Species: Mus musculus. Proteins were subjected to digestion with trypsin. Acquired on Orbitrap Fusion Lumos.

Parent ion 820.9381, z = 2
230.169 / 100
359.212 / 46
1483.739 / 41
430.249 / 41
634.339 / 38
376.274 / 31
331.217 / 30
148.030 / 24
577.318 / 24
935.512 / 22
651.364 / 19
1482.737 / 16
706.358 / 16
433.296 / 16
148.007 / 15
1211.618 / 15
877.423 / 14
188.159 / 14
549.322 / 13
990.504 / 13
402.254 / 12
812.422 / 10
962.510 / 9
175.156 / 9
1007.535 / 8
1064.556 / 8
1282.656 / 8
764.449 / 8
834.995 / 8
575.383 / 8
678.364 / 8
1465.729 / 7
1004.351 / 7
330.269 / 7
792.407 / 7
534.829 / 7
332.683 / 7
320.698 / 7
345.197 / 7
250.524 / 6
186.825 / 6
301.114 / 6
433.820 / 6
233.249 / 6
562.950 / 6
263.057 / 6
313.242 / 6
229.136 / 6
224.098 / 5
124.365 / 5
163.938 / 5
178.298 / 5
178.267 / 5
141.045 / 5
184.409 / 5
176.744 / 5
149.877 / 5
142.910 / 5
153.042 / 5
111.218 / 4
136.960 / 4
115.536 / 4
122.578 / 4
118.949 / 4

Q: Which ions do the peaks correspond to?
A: 376.274: y1+ +K(+229.16); 433.296: y2+ +G; 651.364: y3+ +W(+31.99); 764.449: y4+ +L; 935.512: y6+ +NG; 1064.556: y7+ +E; 1211.618: y8+ +F; 1282.656: y9+ +A; 359.212: b1+ +(+229.16)-E; 430.249: b2+ +A; 577.318: b3+ +F; 706.358: b4+ +E; 877.423: b6+ +NG; 990.504: b7+ +L; 634.339: y3-NH3+; 331.217: a1+; 402.254: a2+; 549.322: a3+; 678.364: a4+; 962.510: a7+; 812.422: p-NH3++; 301.114: internal-ENG; 230.169: whole tag

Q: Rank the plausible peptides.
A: (+229.16)-EAFENGLW(+31.99)GK(+229.16)
Match confidence: very likely

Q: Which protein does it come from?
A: Cytosolic 10-formyltetrahydrofolate dehydrogenase (Aldh1l1, Q8R0Y6), residues 470 to 479.

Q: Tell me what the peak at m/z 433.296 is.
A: m/z 433.296 is identified as y2+, representing the last 2 residues (GK), charge 1+.